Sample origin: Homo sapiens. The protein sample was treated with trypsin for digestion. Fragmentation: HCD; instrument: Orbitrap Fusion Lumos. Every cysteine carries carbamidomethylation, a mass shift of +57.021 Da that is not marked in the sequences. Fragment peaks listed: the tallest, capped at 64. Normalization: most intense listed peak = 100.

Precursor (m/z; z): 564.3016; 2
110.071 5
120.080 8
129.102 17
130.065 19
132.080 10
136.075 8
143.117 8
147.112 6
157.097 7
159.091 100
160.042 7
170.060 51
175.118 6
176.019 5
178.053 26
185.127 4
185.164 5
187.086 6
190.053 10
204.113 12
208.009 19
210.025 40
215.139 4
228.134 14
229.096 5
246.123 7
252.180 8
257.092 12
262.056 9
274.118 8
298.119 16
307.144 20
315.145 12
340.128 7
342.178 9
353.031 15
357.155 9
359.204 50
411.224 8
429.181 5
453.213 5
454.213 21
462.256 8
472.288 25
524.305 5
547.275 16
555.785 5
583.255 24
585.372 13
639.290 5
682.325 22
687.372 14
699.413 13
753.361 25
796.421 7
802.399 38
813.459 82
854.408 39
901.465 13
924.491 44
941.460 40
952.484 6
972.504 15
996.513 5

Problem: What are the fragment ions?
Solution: y_1 +R 175.118, y_3 +PS 359.204, y_4 +L 472.288, y_5 +L 585.372, y_6 +N 699.413, y_7 +N 813.459, b_2 +WQ 315.145, y_3-NH3 342.178, y_4-NH3^2+ 228.134, y_8-NH3 924.491, y_8-H2O^2+ 462.256, b_2-NH3 298.119, b_5-NH3 639.290, precursor-NH3^2+ 555.785, imm(W) 159.091

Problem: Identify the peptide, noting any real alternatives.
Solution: WQNNLLPSR
Reliability: near certain

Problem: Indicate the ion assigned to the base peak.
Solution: The peak at m/z 159.091 is the ion imm(W), which here means the immonium ion of tryptophan.

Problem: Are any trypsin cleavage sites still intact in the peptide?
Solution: None were missed.